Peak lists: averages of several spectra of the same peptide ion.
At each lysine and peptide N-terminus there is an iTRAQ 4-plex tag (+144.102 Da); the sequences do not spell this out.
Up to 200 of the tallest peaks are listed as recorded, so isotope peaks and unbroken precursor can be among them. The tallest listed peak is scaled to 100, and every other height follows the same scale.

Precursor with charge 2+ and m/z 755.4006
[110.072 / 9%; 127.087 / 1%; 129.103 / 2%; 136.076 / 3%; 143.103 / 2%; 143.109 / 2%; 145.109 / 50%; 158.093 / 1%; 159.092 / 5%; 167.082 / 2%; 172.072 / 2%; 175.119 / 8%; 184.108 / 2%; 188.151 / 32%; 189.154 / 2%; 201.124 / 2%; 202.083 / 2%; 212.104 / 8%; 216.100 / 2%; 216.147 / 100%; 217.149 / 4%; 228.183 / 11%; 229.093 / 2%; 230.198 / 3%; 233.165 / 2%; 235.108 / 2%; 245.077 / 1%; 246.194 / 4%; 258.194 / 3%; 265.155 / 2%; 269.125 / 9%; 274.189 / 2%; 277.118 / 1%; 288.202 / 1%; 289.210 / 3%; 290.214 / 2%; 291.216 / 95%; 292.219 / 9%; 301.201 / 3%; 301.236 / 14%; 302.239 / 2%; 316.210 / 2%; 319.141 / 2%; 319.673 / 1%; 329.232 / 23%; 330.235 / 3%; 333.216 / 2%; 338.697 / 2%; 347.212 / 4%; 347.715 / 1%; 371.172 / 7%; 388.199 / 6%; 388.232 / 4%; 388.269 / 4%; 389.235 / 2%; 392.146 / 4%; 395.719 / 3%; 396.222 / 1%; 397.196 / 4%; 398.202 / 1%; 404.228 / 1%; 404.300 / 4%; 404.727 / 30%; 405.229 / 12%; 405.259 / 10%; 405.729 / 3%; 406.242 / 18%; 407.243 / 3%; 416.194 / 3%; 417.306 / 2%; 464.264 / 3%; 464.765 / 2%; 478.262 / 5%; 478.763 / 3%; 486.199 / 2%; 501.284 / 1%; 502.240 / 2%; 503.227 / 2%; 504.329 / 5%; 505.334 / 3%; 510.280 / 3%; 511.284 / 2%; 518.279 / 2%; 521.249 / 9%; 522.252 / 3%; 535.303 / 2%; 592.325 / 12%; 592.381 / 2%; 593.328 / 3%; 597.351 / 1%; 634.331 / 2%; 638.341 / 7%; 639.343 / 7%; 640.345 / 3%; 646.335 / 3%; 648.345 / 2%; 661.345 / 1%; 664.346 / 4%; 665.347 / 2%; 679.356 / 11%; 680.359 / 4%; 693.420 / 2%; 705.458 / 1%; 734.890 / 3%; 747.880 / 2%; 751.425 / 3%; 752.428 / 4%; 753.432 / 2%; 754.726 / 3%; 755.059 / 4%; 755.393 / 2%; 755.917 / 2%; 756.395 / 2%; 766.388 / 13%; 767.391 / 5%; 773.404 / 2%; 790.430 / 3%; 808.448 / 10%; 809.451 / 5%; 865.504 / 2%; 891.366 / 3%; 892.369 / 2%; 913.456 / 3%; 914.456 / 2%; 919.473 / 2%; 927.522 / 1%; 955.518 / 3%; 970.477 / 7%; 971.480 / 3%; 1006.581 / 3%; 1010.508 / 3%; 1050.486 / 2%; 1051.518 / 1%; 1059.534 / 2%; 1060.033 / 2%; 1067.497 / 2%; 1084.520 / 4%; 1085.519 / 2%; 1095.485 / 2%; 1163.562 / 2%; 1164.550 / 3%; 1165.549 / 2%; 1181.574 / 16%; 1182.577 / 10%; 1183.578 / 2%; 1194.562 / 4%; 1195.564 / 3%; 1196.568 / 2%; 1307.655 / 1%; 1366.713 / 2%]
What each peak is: y1 +K (291.216), y2 +D (406.242), y3 +W (592.325), y4 +S (679.356), y5 +S (766.388), y6 +F (913.456), y7 +G (970.477), y8 +N (1084.520), y9 +P (1181.574), b1 +A (216.147), b2 +I (329.232), b5 +PNG (597.351), y1-NH3 (274.189), y2-H2O (388.232), y4-H2O (661.345), y8-NH3 (1067.497), y9-H2O (1163.562), y9-NH3 (1164.550), a1 (188.151), a2 (301.236), precursor^2+ (755.393), int(NG) (172.072), int(PN-CO) (184.108), int(PN) (212.104), int(FS) (235.108), int(PNG) (269.125), int(NGF) (319.141), int(PNGF) (416.194), int(PNGFS) (503.227), Imm-W (159.092), whole tag (145.109), a1 isotope (189.154), b1 isotope (217.149), y1 isotope (292.219), a2 isotope (302.239), b2 isotope (330.235), y2-H2O isotope (389.235), y2 isotope (407.243), y3 isotope (593.328), y4 isotope (680.359), y5 isotope (767.391), y6 isotope (914.456), y7 isotope (971.480), y8 isotope (1085.519), y9-NH3 isotope (1165.549), y9 isotope (1182.577), y9 2nd isotope (1183.578)
Plausible peptides: {"AIPNGFSSWDK": "99%"}
Mods: only the fixed ones
Calculated mass: 1508.7867 Da
Matched intensity: 60%
Residues the ladder does not order: none

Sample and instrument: Derived from Plasmodium falciparum. Tandem mass spectra were obtained by HCD.